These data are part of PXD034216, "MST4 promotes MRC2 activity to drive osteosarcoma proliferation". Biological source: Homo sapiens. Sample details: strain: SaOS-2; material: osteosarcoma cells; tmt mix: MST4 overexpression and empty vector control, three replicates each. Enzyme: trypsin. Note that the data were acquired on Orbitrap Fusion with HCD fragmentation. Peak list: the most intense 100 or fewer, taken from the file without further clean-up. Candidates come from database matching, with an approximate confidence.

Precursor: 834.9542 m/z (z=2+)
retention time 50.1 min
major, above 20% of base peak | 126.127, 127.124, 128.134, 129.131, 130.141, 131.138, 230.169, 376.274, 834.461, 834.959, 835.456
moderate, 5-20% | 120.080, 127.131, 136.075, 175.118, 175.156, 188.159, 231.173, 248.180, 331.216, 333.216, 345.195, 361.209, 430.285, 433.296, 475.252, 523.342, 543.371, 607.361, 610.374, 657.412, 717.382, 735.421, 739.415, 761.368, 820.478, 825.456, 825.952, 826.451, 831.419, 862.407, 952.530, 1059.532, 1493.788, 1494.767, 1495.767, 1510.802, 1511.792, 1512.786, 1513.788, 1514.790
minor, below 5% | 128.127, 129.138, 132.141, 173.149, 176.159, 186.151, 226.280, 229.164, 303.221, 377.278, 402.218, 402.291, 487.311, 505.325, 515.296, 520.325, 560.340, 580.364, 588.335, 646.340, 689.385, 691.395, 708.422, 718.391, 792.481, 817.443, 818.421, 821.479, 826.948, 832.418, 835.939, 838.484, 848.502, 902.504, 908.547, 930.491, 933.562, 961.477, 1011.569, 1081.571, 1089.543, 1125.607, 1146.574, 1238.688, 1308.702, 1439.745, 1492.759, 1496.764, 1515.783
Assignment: [TMT6plex]-MNLENVESFK[TMT6plex] (confidence 0.99)
Mods: a TMT 6/10/11-plex tag on the N-terminus and a TMT 6/10/11-plex tag on K10 | Formula: C68[13C]8H123N15[15N]2O22S | Backbone bonds with an ion: 9 of 9 | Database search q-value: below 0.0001 | Species: Homo sapiens | Observed mass: 1667.894 Da | Residues the ladder does not order: none
Labelled peaks: reporter at 130.141; reporter at 126.127; reporter at 127.124; reporter at 128.134; reporter at 129.131; reporter at 131.138; cleaved tag at 230.169; precursor++ M+1 at 835.456; precursor++ at 834.959; y1 at 376.274; b2 at 475.252; b5 at 831.419; b4 at 717.382; y3 at 610.374; b1 at 361.209; precursor-NH3++ at 826.451; y5-H2O at 820.478; immonium F at 120.080; cleaved tag M+1 at 231.173; a1 at 333.216; y2 at 523.342; y4 at 739.415; reporter at 127.131; b7 at 1059.532; y6 at 952.530; reporter at 128.127; b4 M+1 at 718.391; reporter at 129.138; b6 at 930.491; a4 at 689.385; b3 at 588.335; y7 at 1081.571; a3 at 560.340; reporter M+1 at 132.141; y5 at 838.484; b5 M+1 at 832.418; precursor-NH3++ M+1 at 826.948; y9 at 1308.702; y9-NH3++ at 646.340; b8 at 1146.574; y1 M+1 at 377.278; y5-H2O M+1 at 821.479